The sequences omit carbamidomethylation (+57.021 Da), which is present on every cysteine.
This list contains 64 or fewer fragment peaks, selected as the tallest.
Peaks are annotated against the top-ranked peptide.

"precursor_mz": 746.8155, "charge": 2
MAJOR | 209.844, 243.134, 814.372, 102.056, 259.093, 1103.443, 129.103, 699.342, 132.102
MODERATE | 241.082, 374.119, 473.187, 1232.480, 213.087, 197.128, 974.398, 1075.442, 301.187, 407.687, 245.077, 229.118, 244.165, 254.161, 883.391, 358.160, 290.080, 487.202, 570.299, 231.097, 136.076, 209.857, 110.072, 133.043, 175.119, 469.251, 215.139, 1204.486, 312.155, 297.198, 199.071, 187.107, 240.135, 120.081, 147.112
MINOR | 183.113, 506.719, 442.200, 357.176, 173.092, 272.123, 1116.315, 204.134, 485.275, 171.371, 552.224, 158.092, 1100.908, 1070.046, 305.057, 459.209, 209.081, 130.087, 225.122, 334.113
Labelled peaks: 132.102 [y1+ +L], 254.161 [b2+ +RP], 469.251 [b4+ +NT], 570.299 [b5+ +T], 699.342 [b6+ +E], 814.372 [b7+ +D], 407.687 [b7++], 974.398 [b8+ +C], 1103.443 [b9+ +E], 552.224 [b9++], 1232.480 [b10+ +E], 243.134 [y2-H2O+], 1075.442 [a9+], 1204.486 [a10+], 102.056 [immonium E], 133.043 [immonium C(cam)]
Possible identities:
1. RPNTTEDCEEEL (almost certain)
Molecular formula: C58H93N17O27S
Share of listed intensity explained: 38%
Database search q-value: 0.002
Stretches of unproven order: R1-P2, N3-T4

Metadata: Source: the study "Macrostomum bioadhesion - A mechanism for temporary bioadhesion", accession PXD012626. The material is from Macrostomum lignano. Footprint, tail tissue or PNA pull-down proteins reduced (DTT), alkylated (iodoacetamide), digested with trypsin, chymotrypsin, V8, LysC or LysN, ZipTip C18 cleanup; nano-HPLC C18 column coupled to Q Exactive. Recorded for this sample: strain: DV1. The digestion used trypsin. Recorded with HCD fragmentation (instrument: Q Exactive).